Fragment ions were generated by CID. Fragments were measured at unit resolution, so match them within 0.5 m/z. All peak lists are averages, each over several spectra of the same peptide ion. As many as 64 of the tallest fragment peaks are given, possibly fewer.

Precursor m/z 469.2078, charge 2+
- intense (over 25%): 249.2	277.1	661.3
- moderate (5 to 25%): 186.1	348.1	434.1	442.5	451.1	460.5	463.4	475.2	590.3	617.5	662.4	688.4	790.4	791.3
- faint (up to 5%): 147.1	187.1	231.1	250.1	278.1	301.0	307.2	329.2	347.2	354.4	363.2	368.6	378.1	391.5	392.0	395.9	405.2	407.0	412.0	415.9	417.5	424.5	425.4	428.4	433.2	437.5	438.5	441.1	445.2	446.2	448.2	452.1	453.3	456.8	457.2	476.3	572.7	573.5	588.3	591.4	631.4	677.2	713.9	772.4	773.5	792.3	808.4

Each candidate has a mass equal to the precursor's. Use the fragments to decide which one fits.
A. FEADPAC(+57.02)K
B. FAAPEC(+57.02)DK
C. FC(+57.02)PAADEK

A fits best. How many b and y ions match? 13 for A, 4 for B and 8 for C.

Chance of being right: 99%
Ions assigned:
  307.2 y2
  475.2 y4
  590.3 y5
  661.3 y6
  790.4 y7
  277.1 b2
  348.1 b3
  791.3 b7
  457.2 y4-H2O
  249.2 a2
  460.5 parent-H2O^2+
  476.3 y4 isotope
  591.4 y5 isotope
  662.4 y6 isotope
  792.3 b7 isotope